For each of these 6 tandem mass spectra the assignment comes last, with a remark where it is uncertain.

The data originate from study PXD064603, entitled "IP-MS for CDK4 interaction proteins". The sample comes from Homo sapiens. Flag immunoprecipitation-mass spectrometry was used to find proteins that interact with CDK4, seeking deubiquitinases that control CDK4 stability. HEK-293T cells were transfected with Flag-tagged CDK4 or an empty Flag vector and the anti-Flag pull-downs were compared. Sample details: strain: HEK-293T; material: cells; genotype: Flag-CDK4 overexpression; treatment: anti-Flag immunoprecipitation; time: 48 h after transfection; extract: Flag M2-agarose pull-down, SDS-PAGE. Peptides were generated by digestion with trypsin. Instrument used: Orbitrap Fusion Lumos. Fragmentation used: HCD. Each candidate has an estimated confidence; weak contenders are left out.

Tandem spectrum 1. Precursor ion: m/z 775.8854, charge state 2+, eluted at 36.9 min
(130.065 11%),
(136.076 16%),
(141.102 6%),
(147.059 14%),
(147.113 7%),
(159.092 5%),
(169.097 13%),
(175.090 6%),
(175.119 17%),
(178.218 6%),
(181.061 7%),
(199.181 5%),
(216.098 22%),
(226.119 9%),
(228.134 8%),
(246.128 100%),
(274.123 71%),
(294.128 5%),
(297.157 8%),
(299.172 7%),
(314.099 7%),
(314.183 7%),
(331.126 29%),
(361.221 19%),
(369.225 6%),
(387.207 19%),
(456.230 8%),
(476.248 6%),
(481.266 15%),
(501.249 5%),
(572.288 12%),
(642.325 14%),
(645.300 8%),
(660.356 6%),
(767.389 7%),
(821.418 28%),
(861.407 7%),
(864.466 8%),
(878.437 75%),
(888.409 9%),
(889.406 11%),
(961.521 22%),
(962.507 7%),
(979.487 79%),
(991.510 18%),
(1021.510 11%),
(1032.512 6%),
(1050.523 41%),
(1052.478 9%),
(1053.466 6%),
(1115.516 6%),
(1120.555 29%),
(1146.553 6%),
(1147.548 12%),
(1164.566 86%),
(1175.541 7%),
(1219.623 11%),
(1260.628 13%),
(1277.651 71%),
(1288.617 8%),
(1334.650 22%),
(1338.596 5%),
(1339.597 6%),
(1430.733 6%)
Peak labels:
  175.119 y1 +R
  361.221 y3 +SV
  476.248 y4 +D
  821.418 y7 +PFT
  878.437 y8 +G
  979.487 y9 +T
  1050.523 y10 +A
  1164.566 y11 +N
  1277.651 y12 +I
  274.123 b2 +C(+71.04)V
  387.207 b3 +I
  501.249 b4 +N
  572.288 b5 +A
  861.407 y8-NH3
  1032.512 y10-H2O
  1146.553 y11-H2O
  1147.548 y11-NH3
  1260.628 y12-NH3
  147.059 a1
  246.128 a2
  228.134 int IN
  299.172 int INA
Proposed peptide: C(+71.04)VINATGPFTDSVR
Assignment confidence: medium, 70%
Alternative assignments: anything else - very low, 30%
Measured neutral mass: 1549.756 Da

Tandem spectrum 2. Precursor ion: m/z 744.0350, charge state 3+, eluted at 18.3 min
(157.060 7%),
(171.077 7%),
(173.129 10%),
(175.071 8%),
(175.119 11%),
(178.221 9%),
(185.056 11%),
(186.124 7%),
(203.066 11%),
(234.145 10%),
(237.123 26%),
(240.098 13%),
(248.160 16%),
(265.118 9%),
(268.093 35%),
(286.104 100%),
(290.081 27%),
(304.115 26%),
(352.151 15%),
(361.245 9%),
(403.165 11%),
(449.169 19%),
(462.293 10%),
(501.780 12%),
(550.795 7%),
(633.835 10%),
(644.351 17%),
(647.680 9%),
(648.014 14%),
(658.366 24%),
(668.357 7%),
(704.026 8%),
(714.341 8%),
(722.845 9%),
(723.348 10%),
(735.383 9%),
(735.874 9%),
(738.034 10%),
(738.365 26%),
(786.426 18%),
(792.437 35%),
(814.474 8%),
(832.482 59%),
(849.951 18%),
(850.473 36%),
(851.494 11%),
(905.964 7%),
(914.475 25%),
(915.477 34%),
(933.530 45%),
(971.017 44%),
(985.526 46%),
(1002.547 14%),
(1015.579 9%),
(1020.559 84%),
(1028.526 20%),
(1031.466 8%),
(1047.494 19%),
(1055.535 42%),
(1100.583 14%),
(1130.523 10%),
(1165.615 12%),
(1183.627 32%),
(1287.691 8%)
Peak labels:
  175.119 y1 +R
  658.366 y6
  786.426 y7 +Q
  915.477 y8 +E
  1100.583 y10 +GK
  550.795 y10 2+
  792.437 y14 2+
  849.951 y15 2+ +D
  914.475 y16 2+ +E
  971.017 y17 2+ +L
  647.680 y17 3+
  1028.526 y18 2+ +D
  290.081 b2 +C(+71.04)D
  403.165 b3 +L
  1130.523 b9
  722.845 b12 2+ +GKE
  905.964 y16-NH3 2+
  738.034 precursor-H2O 3+
  738.365 precursor-NH3 3+
  648.014 y17 3+ isotope
  723.348 b12 2+ isotope
Proposed peptide: C(+71.04)DLEDERVVGKEQGQNLAR
Assignment confidence: fairly high, 90%
Measured neutral mass: 2229.083 Da

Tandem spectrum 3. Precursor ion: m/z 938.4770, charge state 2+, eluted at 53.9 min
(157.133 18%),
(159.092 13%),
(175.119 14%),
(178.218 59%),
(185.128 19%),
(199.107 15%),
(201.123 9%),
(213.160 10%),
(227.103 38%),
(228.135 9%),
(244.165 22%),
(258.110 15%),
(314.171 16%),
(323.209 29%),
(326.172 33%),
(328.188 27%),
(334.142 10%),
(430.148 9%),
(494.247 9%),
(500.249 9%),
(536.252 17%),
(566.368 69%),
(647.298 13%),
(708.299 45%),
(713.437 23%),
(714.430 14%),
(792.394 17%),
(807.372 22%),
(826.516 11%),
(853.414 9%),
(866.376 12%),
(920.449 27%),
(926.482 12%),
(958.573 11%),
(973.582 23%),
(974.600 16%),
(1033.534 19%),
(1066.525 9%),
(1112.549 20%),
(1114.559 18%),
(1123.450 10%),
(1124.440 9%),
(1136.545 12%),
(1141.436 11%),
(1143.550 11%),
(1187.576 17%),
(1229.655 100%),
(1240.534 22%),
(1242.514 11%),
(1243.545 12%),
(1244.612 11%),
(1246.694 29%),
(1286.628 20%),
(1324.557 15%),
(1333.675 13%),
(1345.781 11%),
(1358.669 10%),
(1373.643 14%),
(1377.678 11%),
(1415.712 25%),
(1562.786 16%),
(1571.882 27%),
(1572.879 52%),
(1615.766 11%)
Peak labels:
  536.252 y5
  708.299 y7 +GD
  807.372 y8 +V
  920.449 y9 +L
  1033.534 y10 +L
  1229.655 y12 +PV
  1415.712 y14 +GE
  1562.786 y15 +F
  185.128 b2 +AL
  314.171 b3 +E
  647.298 b6 +FGE
  500.249 b5-H2O
  157.133 a2
  326.172 int EPV
  334.142 int EFG
Proposed peptide: ALEFGEPVLLVGDTGC(+71.04)GK
Assignment confidence: medium, 70%
Alternative assignments: anything else - very low, 30%
Measured neutral mass: 1874.939 Da

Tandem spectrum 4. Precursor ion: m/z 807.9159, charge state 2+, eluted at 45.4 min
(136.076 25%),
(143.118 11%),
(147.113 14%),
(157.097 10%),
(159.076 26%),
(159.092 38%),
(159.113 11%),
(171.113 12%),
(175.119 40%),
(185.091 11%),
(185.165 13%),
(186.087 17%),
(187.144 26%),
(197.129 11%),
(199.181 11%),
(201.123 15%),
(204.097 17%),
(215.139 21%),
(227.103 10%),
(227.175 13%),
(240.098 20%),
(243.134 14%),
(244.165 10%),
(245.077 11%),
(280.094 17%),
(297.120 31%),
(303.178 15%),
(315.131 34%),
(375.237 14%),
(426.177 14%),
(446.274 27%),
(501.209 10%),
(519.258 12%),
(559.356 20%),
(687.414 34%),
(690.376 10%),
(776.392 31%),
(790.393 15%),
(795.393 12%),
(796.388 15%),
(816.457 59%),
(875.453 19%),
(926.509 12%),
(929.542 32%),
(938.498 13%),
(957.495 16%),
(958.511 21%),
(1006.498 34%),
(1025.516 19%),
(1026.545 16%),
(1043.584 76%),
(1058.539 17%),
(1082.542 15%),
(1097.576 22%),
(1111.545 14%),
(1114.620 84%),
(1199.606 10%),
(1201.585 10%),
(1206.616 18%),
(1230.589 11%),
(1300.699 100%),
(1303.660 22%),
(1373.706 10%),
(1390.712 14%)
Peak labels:
  175.119 y1 +R
  446.274 y4 +SAI
  559.356 y5 +L
  687.414 y6 +Q
  816.457 y7 +E
  929.542 y8 +L
  1043.584 y9 +N
  1114.620 y10 +A
  1300.699 y11 +W
  315.131 b2 +(+57.02)-EQ
  501.209 b3 +W
  297.120 b2-H2O
  159.076 a1
  186.087 int AN
  201.123 int LS
  215.139 int LE-CO
  243.134 int LE
  159.092 immonium W
Proposed peptide: (+57.02)-EQWANLEQLSAIR
Assignment confidence: low, 60%
Alternative assignments: E(+57.02)QWANLEQLSAIR - very low, 15%; anything else - very low, 25%
Localization is not certain.
Measured neutral mass: 1613.817 Da

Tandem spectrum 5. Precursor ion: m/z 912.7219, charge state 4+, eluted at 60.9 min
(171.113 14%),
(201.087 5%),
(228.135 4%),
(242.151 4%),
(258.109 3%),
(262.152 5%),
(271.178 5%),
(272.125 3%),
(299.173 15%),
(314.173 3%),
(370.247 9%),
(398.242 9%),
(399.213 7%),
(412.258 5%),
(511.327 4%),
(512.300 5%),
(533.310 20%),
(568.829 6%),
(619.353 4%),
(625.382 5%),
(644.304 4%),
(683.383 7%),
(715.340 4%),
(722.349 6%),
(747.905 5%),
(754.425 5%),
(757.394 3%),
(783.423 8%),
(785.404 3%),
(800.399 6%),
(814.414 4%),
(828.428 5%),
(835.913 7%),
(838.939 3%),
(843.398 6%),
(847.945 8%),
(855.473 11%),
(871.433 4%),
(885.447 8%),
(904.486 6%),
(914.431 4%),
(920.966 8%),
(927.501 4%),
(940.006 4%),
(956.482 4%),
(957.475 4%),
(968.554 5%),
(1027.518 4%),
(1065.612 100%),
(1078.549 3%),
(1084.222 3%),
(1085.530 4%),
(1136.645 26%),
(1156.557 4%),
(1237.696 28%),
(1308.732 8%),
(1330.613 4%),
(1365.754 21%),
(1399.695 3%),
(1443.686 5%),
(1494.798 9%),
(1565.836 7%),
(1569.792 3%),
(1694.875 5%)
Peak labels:
  262.152 y2 +SR
  399.213 y3 +H
  512.300 y4 +L
  625.382 y5 +L
  754.425 y6 +E
  855.473 y7 +T
  968.554 y8 +L
  1065.612 y9 +P
  533.310 y9 2+
  1136.645 y10 +A
  568.829 y10 2+
  1237.696 y11 +T
  619.353 y11 2+
  1308.732 y12 +A
  1365.754 y13 +G
  683.383 y13 2+
  1494.798 y14 +E
  747.905 y14 2+
  1565.836 y15 +A
  783.423 y15 2+
  1694.875 y16 +E
  847.945 y16 2+
  904.486 y17 2+ +I
  940.006 y18 2+ +A
  1084.222 y30 3+
  171.113 b2 +VA
  242.151 b3 +A
  299.173 b4 +G
  398.242 b5 +V
  511.327 b6 +L
  814.414 b8 +C(+57.02)E(+14.02)
  927.501 b9 +L
  1569.792 b15
  785.404 b15 2+
  885.447 b17 2+ +AE
  920.966 b18 2+ +A
  838.939 y16-H2O 2+
  271.178 a4
  370.247 a5
  201.087 int EA
  228.135 int AGV
  258.109 int AEG
  272.125 int EAA
  314.173 int EAI
Proposed peptide: VAAGVLC(+57.02)E(+14.02)LAQDKEAAEAIEAEGATAPLTELLHSR
Assignment confidence: medium, 65%
Alternative assignments: VAAGVLC(+57.02)ELAQD(+14.02)KEAAEAIEAEGATAPLTELLHSR - very low, 10%; VAAGVLC(+57.02)ELAQDKE(+14.02)AAEAIEAEGATAPLTELLHSR - very low, 10%; anything else - very low, 15%
Localization is not certain.
Measured neutral mass: 3646.858 Da

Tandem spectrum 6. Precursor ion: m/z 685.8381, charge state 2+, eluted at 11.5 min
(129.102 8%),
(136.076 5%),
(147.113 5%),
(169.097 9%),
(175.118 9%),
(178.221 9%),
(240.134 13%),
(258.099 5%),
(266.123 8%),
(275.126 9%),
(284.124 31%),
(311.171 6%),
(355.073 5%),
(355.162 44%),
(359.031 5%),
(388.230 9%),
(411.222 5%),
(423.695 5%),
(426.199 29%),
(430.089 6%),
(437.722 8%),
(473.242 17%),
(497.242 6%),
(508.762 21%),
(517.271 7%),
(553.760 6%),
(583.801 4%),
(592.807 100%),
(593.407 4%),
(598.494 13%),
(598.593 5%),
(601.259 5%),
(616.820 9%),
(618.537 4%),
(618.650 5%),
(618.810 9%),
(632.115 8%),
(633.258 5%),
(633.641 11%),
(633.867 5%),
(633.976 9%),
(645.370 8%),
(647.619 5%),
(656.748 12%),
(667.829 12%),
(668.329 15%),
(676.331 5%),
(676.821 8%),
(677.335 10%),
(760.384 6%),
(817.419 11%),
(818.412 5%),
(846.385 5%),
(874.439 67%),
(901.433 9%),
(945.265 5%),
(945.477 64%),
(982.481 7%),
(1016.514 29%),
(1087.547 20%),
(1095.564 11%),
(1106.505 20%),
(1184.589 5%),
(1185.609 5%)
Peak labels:
  175.118 y1 +R
  388.230 y4 +AAA
  517.271 y5 +E
  645.370 y6 +K
  817.419 y8 +GD
  874.439 y9 +G
  437.722 y9 2+
  945.477 y10 +A
  473.242 y10 2+
  1016.514 y11 +A
  508.762 y11 2+
  1087.547 y12 +A
  1184.589 y13 +P
  592.807 y13 2+
  284.124 b3 +(+27.99)-SAP
  355.162 b4 +A
  426.199 b5 +A
  497.242 b6 +A
  583.801 y13-H2O 2+
  169.097 int AP
  240.134 int APA
  311.171 int APAA
Proposed peptide: (+27.99)-SAPAAAGGDKEAAAR
Assignment confidence: fairly high, 85%
Alternative assignments: anything else - very low, 15%
Measured neutral mass: 1369.662 Da